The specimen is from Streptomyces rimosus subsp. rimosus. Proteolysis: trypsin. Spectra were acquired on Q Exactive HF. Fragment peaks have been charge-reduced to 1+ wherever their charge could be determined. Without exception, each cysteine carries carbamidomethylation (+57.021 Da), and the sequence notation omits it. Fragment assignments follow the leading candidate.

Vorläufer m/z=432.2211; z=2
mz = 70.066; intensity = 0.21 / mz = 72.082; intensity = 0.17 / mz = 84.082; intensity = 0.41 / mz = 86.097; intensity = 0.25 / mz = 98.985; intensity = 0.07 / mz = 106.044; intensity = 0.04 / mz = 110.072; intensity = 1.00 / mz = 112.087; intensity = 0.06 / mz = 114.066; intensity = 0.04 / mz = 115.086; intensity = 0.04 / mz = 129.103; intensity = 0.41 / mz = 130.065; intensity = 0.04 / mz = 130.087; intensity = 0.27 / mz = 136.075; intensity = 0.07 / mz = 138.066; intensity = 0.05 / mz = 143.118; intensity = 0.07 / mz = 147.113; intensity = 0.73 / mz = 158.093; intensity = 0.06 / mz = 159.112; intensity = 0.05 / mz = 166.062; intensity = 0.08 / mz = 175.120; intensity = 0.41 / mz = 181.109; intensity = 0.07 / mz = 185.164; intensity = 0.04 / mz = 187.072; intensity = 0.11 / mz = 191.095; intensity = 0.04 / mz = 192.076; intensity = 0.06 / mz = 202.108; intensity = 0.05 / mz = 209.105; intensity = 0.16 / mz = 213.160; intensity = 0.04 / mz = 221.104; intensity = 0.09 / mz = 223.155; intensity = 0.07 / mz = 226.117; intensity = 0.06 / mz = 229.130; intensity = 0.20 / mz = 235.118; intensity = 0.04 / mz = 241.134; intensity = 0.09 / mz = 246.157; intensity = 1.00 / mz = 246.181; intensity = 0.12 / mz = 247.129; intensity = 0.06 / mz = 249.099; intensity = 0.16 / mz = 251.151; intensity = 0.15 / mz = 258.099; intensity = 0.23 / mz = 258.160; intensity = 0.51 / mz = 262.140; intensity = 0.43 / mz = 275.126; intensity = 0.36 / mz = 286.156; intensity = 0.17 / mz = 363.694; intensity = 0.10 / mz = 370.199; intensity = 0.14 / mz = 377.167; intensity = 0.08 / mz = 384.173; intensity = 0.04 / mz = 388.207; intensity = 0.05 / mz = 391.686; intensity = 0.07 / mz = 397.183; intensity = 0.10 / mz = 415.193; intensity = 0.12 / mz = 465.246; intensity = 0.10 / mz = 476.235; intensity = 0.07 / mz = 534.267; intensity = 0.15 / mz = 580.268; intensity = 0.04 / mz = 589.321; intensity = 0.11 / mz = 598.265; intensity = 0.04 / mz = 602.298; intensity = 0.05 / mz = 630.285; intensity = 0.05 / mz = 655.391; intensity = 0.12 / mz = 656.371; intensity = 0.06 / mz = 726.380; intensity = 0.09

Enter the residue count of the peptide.
Its length is 7 residues.

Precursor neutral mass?
862.428 Da; that is (m/z − 1.00728) times 2.

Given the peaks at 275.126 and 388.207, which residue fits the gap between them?
The two peaks differ by 113.081; this matches leucine or isoleucine (L/I), residue mass 113.084.

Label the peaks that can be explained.
147.113: y(1)+
262.140: y(2)+
377.167: y(3)+
476.235: y(4)+
589.321: y(5)+
726.380: y(6)+
363.694: y(6)++
275.126: b(2)+
388.207: b(3)+
129.103: y(1)-H2O+
130.087: y(1)-NH3+
286.156: y(5)-H2O++
370.199: b(3)-H2O+
247.129: a(2)+
465.246: int(HLVD)
72.082: V immonium
84.082: K-NH3 immonium
86.097: L/I immonium
110.072: H immonium

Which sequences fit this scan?
HHLVDDK
Reliability: almost certain, 99%
Also possible: none found

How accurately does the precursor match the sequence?
Calculation gives m/z 432.2221, hence an error of -2.4 ppm.

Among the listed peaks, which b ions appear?
b2 and b3.

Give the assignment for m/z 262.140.
m/z 262.140 is labelled y(2)+, which refers to the last 2 residues (DK), charge 1+.

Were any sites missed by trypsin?
No missed sites.